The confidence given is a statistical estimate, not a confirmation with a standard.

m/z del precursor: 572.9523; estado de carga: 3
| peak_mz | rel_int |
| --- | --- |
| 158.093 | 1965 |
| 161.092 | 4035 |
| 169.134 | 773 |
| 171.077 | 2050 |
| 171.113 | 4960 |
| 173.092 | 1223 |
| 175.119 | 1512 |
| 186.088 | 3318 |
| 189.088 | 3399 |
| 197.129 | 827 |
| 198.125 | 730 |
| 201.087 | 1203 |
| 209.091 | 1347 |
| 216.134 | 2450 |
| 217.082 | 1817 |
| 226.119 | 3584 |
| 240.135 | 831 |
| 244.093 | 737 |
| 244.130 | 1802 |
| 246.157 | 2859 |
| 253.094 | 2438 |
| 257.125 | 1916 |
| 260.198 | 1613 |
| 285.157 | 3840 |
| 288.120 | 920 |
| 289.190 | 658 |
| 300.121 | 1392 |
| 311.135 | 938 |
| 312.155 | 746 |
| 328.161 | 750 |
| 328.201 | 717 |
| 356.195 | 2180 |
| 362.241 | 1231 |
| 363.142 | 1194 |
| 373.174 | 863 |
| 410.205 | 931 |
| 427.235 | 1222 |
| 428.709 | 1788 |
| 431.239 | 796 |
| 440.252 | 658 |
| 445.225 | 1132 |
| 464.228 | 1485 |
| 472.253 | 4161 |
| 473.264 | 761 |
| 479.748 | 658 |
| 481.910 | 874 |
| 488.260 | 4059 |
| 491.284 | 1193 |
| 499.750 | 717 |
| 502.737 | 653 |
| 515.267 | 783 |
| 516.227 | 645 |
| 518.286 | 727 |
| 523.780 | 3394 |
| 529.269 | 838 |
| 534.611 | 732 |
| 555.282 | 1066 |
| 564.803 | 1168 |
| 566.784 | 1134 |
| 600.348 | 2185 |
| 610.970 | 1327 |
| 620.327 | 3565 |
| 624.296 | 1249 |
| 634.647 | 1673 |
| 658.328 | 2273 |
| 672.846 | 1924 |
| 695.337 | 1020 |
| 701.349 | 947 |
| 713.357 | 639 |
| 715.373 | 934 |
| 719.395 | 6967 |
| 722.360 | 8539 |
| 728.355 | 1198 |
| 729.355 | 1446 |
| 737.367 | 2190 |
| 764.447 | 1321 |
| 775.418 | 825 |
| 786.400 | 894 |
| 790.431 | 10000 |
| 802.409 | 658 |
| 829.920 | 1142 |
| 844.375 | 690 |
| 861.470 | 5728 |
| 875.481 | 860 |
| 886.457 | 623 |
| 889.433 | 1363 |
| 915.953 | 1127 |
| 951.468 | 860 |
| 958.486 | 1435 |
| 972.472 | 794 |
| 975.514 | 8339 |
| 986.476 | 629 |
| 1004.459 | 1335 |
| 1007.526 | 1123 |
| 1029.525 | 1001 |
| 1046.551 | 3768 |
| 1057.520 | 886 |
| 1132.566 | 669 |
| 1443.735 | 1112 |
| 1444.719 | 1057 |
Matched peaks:
226.119  b2-H2O+
216.134  a2+
737.367  y12++
672.846  y11++
244.130  b2+
260.198  y2+
728.355  y12-H2O++
373.174  b3+
775.418  y6+
534.611  y13+++
518.286  y4+
886.457  y7-NH3+
ID: DKEGQQQQEKEELK, probability 90%
Chemical formula: C70H117N21O29
Intensity explained: 10%
Backbone bonds with an ion: 6 of 13
From protein: La protein homolog (A0A8R1WIK7)
Protein positions: 230-243
Protein's organism: Bombyx mori
Neutral mass: 1715.835 Da
Stretches of unproven order: G4-Q8, E9-K10, L13-K14
Likely also present: VANAAVEESKK/2 at m/z 573.31, with b2+ 171.113, b3+ 285.157, b4+ 356.195, y3+ 362.241, b5+ 427.235, y4+ 491.284, y5+ 620.327, y6+ 719.395, y7+ 790.431, y8+ 861.470, y9+ 975.514, y10+ 1046.551

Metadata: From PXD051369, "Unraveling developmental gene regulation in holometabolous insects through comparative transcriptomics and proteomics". The sample comes from Bombyx mori. Recorded for this sample: material: whole animal; time: pupa, day 3 post-pupation; stage: pupa. enzyme=trypsin. Setup: Orbitrap Exploris 480, HCD.